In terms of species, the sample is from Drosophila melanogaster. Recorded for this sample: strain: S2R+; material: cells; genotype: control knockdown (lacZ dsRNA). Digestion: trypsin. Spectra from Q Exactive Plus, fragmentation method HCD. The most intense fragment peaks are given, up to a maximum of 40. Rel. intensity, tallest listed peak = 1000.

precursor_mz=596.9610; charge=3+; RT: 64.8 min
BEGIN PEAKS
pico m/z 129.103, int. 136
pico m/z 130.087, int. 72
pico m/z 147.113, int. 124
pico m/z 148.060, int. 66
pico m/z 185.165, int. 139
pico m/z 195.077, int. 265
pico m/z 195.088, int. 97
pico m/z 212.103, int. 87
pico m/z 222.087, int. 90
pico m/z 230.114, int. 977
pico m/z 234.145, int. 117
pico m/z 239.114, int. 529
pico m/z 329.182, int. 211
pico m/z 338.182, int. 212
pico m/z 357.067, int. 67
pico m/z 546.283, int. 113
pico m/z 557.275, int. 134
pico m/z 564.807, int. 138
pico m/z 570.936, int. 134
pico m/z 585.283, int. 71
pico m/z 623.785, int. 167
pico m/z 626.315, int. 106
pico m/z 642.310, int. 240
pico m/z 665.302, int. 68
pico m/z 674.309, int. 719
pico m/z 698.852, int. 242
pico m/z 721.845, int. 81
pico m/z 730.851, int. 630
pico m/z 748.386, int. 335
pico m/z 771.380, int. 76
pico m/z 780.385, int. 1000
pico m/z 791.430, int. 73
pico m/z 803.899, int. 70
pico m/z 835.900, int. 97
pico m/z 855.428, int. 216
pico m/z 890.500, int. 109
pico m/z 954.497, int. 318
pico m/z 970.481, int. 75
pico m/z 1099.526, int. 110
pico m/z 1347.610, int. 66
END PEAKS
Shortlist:
#1 TQVITM(+15.99)ESEKGSTFSK - 99%
Modifications: oxidation on M6 | Molecular formula: C75H125N19O29S | Theoretical neutral mass: 1787.8611 Da | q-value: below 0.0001 | From protein: Kismet, isoform C (kis, B7Z002) | Position in protein: 2555-2570 | Precursor neutral mass: 1787.861 Da | Order not shown by the fragments: T1-Q2, S8-K10, G11-F14
Ions assigned:
m/z 129.103: y1-H2O
m/z 130.087: y1-NH3
m/z 147.113: y1
m/z 212.103: b2-H2O
m/z 230.114: b2
m/z 234.145: y2
m/z 329.182: b3
m/z 623.785: y11²⁺
m/z 626.315: y6
m/z 642.310: y12-CH4SO²⁺
m/z 665.302: y12-H2O²⁺
m/z 674.309: y12²⁺
m/z 698.852: y13-CH4SO²⁺
m/z 721.845: y13-H2O²⁺
m/z 730.851: y13²⁺
m/z 748.386: y14-CH4SO²⁺
m/z 771.380: y14-H2O²⁺
m/z 780.385: y14²⁺
m/z 835.900: y15-NH3²⁺
m/z 970.481: y9
m/z 1099.526: y10
m/z 1347.610: y12